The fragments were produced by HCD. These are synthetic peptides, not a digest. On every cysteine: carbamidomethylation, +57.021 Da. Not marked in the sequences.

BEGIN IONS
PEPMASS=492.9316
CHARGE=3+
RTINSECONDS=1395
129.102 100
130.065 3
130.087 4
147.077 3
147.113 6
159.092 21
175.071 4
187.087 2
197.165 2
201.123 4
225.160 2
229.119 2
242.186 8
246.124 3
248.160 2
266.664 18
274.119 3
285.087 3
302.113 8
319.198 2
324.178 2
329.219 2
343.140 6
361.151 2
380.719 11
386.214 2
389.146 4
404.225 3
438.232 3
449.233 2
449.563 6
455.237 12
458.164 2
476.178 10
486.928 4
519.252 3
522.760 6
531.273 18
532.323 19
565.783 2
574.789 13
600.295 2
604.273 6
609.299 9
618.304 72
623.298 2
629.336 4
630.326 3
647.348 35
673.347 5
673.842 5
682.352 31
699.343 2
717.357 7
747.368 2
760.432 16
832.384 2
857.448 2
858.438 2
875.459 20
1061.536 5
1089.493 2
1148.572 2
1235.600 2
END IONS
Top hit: IKSSWDIDGRATK
Conf.: confident
Other possibilities: none close
Molecular formula: C64H105N19O21 | Calculated mass: 1475.7732 Da | Intensity explained: 93%
Fragment ions: 147.113: y1, 248.160: y2, 319.198: y3, 532.323: y5, 266.664: y5²⁺, 647.348: y6, 324.178: y6²⁺, 760.432: y7, 380.719: y7²⁺, 875.459: y8, 438.232: y8²⁺, 1061.536: y9, 531.273: y9²⁺, 1148.572: y10, 574.789: y10²⁺, 1235.600: y11, 618.304: y11²⁺, 682.352: y12²⁺, 455.237: y12³⁺, 242.186: b2, 329.219: b3, 717.357: b6, 129.102: y1-H2O, 130.087: y1-NH3, 629.336: y6-H2O, 630.326: y6-NH3, 857.448: y8-H2O, 858.438: y8-NH3, 522.760: y9-NH3²⁺, 565.783: y10-H2O²⁺, 609.299: y11-H2O²⁺, 673.347: y12-H2O²⁺, 673.842: y12-NH3²⁺, 225.160: b2-NH3, 699.343: b6-H2O, 486.928: parent-H2O³⁺, 147.077: SS-CO internal, 175.071: SS internal, 201.123: DI-CO internal, 229.119: DI internal, 246.124: SW-CO internal, 274.119: SW internal, 302.113: WD internal, 343.140: SSW-H2O internal, 361.151: SSW internal, 386.214: GRAT internal, 389.146: SWD internal, 476.178: SSWD internal, 159.092: imm. W